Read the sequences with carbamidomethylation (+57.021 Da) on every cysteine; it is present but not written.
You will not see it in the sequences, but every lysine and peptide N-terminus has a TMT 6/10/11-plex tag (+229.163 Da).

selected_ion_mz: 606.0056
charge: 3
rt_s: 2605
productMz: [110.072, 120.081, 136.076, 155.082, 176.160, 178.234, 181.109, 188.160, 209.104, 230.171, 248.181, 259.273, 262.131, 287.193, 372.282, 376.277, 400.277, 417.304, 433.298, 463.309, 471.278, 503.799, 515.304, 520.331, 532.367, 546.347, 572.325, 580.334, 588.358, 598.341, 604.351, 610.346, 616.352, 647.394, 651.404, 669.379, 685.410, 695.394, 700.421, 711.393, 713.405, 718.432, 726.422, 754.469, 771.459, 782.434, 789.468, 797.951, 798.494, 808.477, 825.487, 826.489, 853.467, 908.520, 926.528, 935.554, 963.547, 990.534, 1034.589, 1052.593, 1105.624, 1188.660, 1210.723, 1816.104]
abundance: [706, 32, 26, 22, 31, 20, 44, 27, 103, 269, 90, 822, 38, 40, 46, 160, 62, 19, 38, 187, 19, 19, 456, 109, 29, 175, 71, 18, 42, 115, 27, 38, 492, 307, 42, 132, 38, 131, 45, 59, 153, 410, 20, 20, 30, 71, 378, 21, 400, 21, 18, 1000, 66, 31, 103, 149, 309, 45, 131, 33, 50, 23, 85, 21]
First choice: GIDTPLHAATM(ox)SK - secure, 99%
Mods: oxidation on M11; Monoisotopic mass: 1814.9966 Da; Share of listed intensity explained: 78%; Backbone bonds with an ion: 12 of 12; Source protein: Tryptophan synthase beta chain (trpB, A3F3G5); Location: 263-275; Neutral mass: 1814.995 Da
Assigned peaks:
376.277	y(1)
463.309	y(2)
610.346	y(3)
711.393	y(4)
782.434	y(5)
853.467	y(6)
990.534	y(7)
287.193	b(1)
400.277	b(2)
515.304	b(3)
616.352	b(4)
713.405	b(5)
826.489	b(6)
963.547	b(7)
1034.589	b(8)
1105.624	b(9)
546.347	y(3)-64
647.394	y(4)-64
718.432	y(5)-64
789.468	y(6)-64
926.528	y(7)-64
598.341	b(4)-18
695.394	b(5)-18
808.477	b(6)-18
1188.660	b(10)-18
372.282	a(2)
588.358	a(4)
685.410	a(5)
798.494	a(6)
935.554	a(7)
181.109	int. HA-28
209.104	int. HA
110.072	imm(H)
230.171	whole tag

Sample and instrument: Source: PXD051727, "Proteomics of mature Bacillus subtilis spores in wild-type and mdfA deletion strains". Sample source (organism): Bacillus subtilis PY79. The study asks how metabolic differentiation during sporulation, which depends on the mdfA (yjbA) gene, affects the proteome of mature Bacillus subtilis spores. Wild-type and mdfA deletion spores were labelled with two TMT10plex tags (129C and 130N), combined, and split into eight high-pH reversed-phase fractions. Experimental condition: strain: PY79; material: mature spores; extract: high pH reversed-phase peptide fraction; fraction: 5. Proteins were cut into peptides with trypsin. Instrument: Orbitrap Fusion.